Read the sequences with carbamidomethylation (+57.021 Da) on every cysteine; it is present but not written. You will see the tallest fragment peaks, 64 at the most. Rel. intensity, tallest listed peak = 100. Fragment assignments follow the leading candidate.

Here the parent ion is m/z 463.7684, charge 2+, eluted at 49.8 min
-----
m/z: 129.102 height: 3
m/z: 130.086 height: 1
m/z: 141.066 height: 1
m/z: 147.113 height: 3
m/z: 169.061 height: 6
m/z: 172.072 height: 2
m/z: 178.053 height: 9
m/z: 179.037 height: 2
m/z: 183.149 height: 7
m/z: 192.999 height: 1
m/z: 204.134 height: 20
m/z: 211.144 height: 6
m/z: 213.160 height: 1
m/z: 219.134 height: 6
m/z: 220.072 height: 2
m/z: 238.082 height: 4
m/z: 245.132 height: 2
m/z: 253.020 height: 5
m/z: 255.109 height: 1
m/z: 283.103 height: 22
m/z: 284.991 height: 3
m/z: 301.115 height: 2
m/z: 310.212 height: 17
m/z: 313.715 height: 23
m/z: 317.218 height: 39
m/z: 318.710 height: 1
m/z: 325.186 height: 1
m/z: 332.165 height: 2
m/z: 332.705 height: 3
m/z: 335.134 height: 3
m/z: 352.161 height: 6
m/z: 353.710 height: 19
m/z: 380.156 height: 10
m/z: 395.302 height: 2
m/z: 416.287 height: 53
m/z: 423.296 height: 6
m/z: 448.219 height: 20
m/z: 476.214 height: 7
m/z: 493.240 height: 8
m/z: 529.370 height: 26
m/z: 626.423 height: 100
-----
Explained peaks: y1-H2O at 129.102, y1-NH3 at 130.086, y1 at 147.113, b2-H2O at 169.061, internal GN at 172.072, internal PI-CO at 183.149, y2 at 204.134, internal PI at 211.144, internal IV at 213.160, b3-H2O at 283.103, b3 at 301.115, internal PIV at 310.212, y6++ at 313.715, y3 at 317.218, internal NPI at 325.186, b4-H2O at 380.156, y4 at 416.287, internal PIVL at 423.296, b5-H2O at 493.240, y5 at 529.370, y6 at 626.423
Match: EGNPIVLGK
Confidence: 99%
Modified residues: none
Chemical formula: C41H71N11O13
Monoisotopic mass: 925.5233 Da
Precursor mass error: -1.1 ppm
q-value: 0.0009
Protein's organism: Homo sapiens
Precursor neutral mass: 925.522 Da
Peptide ends: one end was not made by the enzyme
Order taken from the database: E1-N3

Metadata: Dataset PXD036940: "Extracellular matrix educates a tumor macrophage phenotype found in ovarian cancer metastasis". Species sampled: Homo sapiens. Sample conditions: clinical group: ovarian cancer metastasis; extract: ECM enrichment, urea solubilization, trypsin digest. Peptides were produced with trypsin as the protease. Measured on Q Exactive.